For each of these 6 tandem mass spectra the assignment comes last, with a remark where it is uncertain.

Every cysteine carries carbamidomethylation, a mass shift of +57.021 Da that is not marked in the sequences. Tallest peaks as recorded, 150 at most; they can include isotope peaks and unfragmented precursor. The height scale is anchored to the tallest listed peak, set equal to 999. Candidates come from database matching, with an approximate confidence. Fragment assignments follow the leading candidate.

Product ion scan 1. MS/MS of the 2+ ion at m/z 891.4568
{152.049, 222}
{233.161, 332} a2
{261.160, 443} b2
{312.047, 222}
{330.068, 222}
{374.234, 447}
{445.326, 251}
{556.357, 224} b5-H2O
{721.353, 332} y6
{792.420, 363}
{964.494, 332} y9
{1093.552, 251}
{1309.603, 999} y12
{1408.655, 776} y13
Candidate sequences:
#1 FLIVTDEATANMLTDK	probable, 90%
Precursor neutral mass: 1780.899 Da

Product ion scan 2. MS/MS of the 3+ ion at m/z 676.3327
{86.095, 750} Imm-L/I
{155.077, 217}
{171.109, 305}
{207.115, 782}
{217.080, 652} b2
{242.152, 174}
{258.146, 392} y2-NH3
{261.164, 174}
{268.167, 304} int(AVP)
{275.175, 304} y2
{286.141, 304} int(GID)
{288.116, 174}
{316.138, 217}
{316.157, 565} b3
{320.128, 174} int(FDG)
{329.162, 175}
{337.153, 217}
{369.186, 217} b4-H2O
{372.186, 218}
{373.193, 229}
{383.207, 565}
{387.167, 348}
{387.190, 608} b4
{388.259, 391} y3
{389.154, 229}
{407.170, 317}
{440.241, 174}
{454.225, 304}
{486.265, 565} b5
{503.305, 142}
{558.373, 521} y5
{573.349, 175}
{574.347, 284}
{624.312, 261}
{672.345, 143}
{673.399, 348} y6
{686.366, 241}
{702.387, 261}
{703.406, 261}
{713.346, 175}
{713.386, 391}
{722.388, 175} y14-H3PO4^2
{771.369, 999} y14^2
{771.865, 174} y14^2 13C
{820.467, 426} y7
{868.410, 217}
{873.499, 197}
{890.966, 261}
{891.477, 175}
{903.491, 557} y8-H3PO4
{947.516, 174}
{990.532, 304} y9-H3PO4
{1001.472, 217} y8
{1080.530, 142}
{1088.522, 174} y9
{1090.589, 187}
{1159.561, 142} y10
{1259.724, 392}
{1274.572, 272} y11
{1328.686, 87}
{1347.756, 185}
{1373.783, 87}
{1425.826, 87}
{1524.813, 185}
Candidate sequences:
#1 SEVAVPGIDAST[+79.9663]FDGIIQK	probable, 85%
#2 SEVAVPGIDAS[+79.9663]TFDGIIQK	unlikely, 10%
Precursor neutral mass: 2025.976 Da

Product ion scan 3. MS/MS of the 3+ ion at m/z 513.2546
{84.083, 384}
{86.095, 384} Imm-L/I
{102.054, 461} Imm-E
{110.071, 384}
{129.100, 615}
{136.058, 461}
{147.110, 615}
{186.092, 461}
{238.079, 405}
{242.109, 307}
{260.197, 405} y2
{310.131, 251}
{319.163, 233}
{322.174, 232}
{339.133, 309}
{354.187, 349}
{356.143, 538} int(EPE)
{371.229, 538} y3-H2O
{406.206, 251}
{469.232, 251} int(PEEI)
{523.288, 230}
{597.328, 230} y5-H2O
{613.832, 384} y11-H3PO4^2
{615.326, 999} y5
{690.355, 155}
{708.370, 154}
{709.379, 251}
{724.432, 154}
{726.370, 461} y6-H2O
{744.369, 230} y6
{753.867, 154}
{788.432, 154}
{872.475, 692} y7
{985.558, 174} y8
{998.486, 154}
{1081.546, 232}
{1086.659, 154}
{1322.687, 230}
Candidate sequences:
#1 VNAS[+79.9663]TLKEPEEIK	probable, 90%
#2 VNAST[+79.9663]LKEPEEIK	unlikely, 10%
Precursor neutral mass: 1536.742 Da

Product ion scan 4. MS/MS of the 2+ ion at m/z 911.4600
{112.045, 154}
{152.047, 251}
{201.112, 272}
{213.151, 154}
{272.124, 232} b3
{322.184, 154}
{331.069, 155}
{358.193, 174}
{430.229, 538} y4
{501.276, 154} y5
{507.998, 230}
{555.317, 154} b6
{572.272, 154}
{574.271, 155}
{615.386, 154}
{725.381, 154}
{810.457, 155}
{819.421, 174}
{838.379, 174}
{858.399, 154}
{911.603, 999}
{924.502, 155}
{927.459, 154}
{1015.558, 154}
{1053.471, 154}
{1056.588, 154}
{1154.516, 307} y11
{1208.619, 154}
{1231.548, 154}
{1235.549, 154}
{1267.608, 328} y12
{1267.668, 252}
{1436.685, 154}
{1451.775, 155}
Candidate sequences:
#1 DVGVAIIGQTS[+79.9663]SLAPADK	unlikely, 35%
#2 DVGVAIIGQTSS[+79.9663]LAPADK	unlikely, 35%
#3 DVGVAIIGQT[+79.9663]SSLAPADK	unlikely, 20%
Precursor neutral mass: 1820.905 Da

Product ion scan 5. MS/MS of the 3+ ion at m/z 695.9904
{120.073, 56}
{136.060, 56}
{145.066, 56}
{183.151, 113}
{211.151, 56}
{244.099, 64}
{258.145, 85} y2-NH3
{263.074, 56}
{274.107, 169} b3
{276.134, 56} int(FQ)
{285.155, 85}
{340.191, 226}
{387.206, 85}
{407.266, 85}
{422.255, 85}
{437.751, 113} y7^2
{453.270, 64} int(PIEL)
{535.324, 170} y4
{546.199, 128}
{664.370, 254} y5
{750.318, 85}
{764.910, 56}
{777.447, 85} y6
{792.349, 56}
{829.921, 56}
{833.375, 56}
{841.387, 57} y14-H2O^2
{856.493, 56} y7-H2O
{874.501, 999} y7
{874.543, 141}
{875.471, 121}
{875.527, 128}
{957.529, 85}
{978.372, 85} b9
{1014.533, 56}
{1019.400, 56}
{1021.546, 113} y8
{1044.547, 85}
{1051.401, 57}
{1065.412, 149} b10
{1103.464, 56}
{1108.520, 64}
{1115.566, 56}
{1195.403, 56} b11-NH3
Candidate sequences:
#1 SGEIDM[+15.9949]TNNSM[+15.9949]PIELFQK	probable, 90%
Precursor neutral mass: 2084.949 Da

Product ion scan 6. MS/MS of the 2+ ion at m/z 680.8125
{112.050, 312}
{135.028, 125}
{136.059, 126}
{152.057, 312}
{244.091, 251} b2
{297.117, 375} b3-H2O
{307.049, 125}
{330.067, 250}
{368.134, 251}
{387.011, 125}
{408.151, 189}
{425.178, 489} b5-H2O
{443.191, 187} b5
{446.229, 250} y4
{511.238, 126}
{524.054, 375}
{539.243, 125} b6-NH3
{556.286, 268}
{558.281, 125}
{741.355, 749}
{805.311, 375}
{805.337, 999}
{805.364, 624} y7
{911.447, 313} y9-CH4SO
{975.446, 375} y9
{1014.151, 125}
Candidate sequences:
#1 ENAAGIPM[+15.9949]DAAER	probable, 90%
Precursor neutral mass: 1359.610 Da

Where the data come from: The sample is from Escherichia coli. Cleavage enzyme: trypsin. Source instrument: TripleTOF 5600.